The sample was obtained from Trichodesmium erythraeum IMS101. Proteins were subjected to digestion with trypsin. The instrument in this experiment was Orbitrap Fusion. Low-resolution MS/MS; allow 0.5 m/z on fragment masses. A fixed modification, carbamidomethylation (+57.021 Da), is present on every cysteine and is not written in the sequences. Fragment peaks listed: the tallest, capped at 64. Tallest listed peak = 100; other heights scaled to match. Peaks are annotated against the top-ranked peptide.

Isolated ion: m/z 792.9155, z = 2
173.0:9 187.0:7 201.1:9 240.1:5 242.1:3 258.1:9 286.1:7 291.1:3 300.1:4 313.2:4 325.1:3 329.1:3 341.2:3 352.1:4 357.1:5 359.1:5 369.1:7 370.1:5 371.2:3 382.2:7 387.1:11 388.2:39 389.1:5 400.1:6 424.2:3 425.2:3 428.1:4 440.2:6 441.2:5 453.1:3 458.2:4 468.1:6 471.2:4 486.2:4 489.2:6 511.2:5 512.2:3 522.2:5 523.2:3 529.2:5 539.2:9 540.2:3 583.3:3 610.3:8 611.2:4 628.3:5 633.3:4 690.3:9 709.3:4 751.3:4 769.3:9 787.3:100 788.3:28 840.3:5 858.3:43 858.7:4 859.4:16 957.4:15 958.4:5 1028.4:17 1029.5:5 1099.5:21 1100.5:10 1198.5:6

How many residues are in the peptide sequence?
Peptide length = 18 residues.

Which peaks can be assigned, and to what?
{"173.0": "a_2+", "187.0": "y_2-NH3+", "201.1": "b_2+", "240.1": "b_3-H2O+", "258.1": "b_3+", "291.1": "y_3+", "359.1": "a_4+", "369.1": "b_4-H2O+", "387.1": "b_4+", "388.2": "y_4+", "389.1": "y_4+ 13C", "458.2": "a_5+", "468.1": "b_5-H2O+", "471.2": "y_5-H2O+", "486.2": "b_5+", "489.2": "y_5+", "529.2": "a_6+", "539.2": "b_6-H2O+", "610.3": "b_7-H2O+", "628.3": "b_7+", "633.3": "y_7+", "690.3": "y_8+", "709.3": "b_8-H2O+", "769.3": "y_9-H2O+", "787.3": "y_9+", "788.3": "y_9+ 13C", "858.3": "y_10+", "957.4": "y_11+", "958.4": "y_11+ 13C", "1028.4": "y_12+", "1029.5": "y_12+ 13C", "1099.5": "y_13+", "1100.5": "y_13+ 13C", "1198.5": "y_14+"}

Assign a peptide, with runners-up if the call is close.
SLGEVAAVAPGGSTPSGK - 99%

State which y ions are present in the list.
y3, y4, y5, y7, y8, y9, y10, y11, y12, y13 and y14.

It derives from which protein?
ATPase AAA-2 (Tery_3380, Q10Z43), residues 141 to 158.

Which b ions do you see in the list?
b2, b3, b4, b5 and b7.